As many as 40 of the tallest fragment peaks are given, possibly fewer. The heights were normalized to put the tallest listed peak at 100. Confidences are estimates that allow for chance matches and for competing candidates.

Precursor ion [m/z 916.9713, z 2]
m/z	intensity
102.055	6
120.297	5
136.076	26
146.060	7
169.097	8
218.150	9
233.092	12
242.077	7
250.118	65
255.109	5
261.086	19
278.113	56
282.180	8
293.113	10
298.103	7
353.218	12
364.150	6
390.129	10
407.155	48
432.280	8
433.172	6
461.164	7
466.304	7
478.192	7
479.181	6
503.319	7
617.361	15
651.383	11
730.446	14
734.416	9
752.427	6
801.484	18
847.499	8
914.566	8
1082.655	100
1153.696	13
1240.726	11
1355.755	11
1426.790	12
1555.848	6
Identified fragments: E immonium 102.055 | Y immonium 136.076 | internal AP 169.097 | y2 218.150 | a2 250.118 | b2-NH3 261.086 | b2 278.113 | internal PAL 282.180 | internal YE 293.113 | internal APAL 353.218 | internal YEA 364.150 | b3-NH3 390.129 | b3 407.155 | y4 432.280 | b4-NH3 461.164 | internal PALAL 466.304 | b4 478.192 | internal YEAD 479.181 | y5 503.319 | y6 617.361 | y7 730.446 | y8 801.484 | y9 914.566 | y11 1082.655 | y12 1153.696 | y13 1240.726 | y14 1355.755 | y15 1426.790
Peptide call: NYEADSAPALALNATIAK (prob. 99%)
Modified residues: none; Chemical formula: C80H129N21O28; Share of listed intensity explained: 86%; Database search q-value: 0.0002; Protein: Photosystem I reaction center subunit III (D9Q98_006041, A0A9D4TWZ9); Position in protein: 104-121; Protein's organism: Chlorella vulgaris

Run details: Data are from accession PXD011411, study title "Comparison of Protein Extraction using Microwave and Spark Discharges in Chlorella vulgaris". The sample originates from Chlorella vulgaris. Conditions of this sample: material: whole cells; treatment: spark discharge; extract: pellet; time: directly processed. The protein sample was treated with trypsin for digestion. Tandem mass spectra were obtained on Q Exactive by means of HCD fragmentation.